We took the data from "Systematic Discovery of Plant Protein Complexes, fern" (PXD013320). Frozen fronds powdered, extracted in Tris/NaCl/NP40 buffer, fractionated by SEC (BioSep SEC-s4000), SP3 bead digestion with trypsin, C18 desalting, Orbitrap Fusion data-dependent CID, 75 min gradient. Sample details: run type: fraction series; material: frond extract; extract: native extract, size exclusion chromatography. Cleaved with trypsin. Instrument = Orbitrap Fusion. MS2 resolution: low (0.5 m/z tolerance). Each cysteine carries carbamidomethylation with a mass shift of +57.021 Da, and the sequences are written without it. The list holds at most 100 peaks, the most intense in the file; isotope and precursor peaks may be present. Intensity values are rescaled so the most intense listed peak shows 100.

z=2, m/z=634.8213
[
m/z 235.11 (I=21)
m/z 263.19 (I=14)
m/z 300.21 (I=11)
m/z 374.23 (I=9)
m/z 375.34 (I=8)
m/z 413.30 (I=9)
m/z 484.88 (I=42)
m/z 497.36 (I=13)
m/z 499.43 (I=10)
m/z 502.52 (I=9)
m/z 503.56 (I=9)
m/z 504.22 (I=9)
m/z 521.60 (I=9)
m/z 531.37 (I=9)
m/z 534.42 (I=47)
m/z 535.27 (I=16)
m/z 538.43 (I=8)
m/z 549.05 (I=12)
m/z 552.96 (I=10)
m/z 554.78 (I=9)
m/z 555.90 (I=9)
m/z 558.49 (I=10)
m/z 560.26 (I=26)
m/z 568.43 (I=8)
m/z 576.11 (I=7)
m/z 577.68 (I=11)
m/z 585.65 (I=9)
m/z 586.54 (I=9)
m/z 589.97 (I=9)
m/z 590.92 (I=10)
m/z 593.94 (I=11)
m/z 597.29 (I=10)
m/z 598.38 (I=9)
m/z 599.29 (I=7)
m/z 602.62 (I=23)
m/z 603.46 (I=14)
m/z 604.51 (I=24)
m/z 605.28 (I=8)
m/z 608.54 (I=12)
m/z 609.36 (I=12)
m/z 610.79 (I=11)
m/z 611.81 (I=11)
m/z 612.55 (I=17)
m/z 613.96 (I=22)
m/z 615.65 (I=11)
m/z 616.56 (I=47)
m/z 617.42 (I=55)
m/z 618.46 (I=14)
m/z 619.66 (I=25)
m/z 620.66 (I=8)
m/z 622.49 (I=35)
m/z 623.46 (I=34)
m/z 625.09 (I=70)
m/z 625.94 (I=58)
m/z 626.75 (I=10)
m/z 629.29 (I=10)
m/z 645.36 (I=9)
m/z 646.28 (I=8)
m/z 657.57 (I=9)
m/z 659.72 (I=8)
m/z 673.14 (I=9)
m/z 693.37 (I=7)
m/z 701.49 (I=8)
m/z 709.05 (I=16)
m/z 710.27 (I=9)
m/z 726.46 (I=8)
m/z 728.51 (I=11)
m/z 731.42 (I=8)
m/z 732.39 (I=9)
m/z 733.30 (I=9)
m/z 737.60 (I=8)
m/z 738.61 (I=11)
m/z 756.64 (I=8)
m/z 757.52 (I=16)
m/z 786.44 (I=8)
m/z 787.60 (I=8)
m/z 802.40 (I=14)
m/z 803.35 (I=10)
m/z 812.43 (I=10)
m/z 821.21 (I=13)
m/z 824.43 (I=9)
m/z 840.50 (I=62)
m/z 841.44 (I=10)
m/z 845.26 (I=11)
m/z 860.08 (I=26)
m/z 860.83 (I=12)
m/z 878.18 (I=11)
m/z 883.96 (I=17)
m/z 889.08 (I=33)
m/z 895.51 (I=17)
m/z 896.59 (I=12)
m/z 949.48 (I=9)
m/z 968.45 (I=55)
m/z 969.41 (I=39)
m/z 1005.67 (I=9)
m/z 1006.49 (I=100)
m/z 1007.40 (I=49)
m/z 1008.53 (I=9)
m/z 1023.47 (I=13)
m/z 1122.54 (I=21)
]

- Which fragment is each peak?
  y3 +QVK 374.23
y4 +W 560.26
y6 +EL 802.40
y7 +M[Oxidation] 949.48
y8 +G 1006.49
b2 +YV 263.19
b7 895.51
b8 +Q 1023.47
b9 +V 1122.54
a2 235.11
b7 M+1 896.59
y8 M+1 1007.40

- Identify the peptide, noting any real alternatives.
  {"YVGM[Oxidation]ELWQVK": "99%"}